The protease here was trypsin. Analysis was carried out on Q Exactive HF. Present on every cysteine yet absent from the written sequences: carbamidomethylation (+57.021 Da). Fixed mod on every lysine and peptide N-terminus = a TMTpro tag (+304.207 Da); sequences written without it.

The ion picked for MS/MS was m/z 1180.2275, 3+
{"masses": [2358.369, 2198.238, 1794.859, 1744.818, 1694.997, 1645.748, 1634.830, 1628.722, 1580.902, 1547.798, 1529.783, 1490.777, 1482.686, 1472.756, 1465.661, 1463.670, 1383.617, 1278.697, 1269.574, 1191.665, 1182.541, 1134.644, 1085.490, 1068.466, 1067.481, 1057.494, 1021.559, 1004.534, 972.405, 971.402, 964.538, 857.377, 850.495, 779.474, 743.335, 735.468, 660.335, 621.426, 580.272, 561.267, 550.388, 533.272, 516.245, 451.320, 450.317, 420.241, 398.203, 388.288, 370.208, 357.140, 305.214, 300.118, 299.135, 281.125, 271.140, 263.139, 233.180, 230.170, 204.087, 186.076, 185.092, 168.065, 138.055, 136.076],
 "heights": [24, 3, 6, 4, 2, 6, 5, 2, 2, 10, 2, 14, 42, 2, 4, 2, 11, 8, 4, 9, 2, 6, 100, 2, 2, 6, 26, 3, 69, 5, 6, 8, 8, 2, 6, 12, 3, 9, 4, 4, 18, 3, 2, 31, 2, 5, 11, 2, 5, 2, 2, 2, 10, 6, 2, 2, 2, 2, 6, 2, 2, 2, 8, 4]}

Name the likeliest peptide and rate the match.
  DCYNDLPSNVYVCSGPDSGLGNDNAVK | near certain

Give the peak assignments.
1085.490 is b6; 972.405 is b5; 1482.686 is b10; 451.320 is y1; 1021.559 is y7; 550.388 is y2; 1490.777 is y12; 735.468 is y4; 1383.617 is b9; 398.203 is int PSNV; 299.135 is int PSN; 1547.798 is y13; 1191.665 is y9; 621.426 is y3; 850.495 is y5; 857.377 is b4; 1278.697 is y10; 1057.494 is a6; 1794.859 is y15; 1645.748 is b11; 1134.644 is y8; 743.335 is b3; 281.125 is int PSN-H2O; 964.538 is y6; 1634.830 is y14; 420.241 is b1; 136.076 is imm(Y); 580.272 is b2; 1744.818 is b12; 561.267 is int PSNVY; 1465.661 is b10-NH3; 1269.574 is b8; 660.335 is int PSNVYV; 1004.534 is y7-NH3; 1182.541 is b7; 1628.722 is b11-NH3; 357.140 is int SGPD; 1068.466 is b6-NH3; 305.214 is cleaved tag; 1529.783 is y13-H2O; 300.118 is int PDS; 1472.756 is y12-H2O; 263.139 is int VY; 185.092 is int PS; 1067.481 is b6-H2O

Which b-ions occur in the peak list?
b1, b2, b3, b4, b5, b6, b7, b8, b9, b10, b11 and b12.

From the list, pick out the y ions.
y1, y2, y3, y4, y5, y6, y7, y8, y9, y10, y12, y13, y14 and y15.